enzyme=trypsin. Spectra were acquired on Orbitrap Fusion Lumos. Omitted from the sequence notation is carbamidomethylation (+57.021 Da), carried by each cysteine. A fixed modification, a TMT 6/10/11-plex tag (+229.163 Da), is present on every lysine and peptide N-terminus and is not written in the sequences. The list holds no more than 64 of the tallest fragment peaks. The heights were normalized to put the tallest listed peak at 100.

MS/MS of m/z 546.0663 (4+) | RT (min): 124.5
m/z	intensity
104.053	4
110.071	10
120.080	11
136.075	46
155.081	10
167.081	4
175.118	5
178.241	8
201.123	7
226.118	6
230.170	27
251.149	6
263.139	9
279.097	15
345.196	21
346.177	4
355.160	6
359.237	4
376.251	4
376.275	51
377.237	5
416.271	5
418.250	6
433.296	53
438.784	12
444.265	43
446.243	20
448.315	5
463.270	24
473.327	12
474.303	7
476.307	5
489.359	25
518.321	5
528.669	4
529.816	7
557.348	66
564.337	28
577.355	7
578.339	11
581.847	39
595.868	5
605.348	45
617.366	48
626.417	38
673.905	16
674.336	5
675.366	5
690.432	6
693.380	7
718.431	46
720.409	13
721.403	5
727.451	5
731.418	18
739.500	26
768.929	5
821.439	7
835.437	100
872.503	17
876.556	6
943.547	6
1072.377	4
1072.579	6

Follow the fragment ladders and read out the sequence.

The precursor at m/z 546.0663 with charge 4+ has a neutral mass of 2180.236 Da.

y-ion series, C-terminus onward, starting at 19.018 (water plus a proton):
y1 376.275: +357.257 = K(+229.16)
y2 489.359: +113.084 = L/I
y3 626.417: +137.058 = H
y4 739.500: +113.083 = L/I
y5 876.556: +137.056 = H
Mass difference, last y ion to MH+: 1304.69 = a gap (residues unknown)

In the b series, reading runs from the N-terminus and begins at a proton (1.007):
b1 345.196: +344.189 = D with the terminal +229.16
b2 444.265: +99.069 = V
b3 557.348: +113.083 = L/I
b4 720.409: +163.061 = Y
b5 835.437: +115.028 = D

b 835.437 plus y 876.556 differs from the neutral mass plus two protons by 470.26 = a gap (residues unknown)

Sequence with mass gaps: DVLYD[gap 470.26]HLHLK. Each L may be isoleucine.

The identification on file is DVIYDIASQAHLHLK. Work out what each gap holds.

- IASQA: calculated 470.249, observed 470.26
The peptide's calculated mass is 2180.236 Da.

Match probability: 0.99
Assignments: 376.28: y1; 489.36: y2; 626.42: y3; 739.50: y4; 876.56: y5; 438.78: y5 2+; 474.30: y6 2+; 581.85: y8 2+; 617.37: y9 2+; 673.91: y10 2+; 731.42: y11 2+; 345.20: b1; 444.27: b2; 557.35: b3; 720.41: b4; 835.44: b5; 529.82: y7-NH3 2+; 416.27: a2; 251.15: int. HL; 279.10: int. YD; 110.07: imm H; 136.08: imm Y; 230.17: tag ion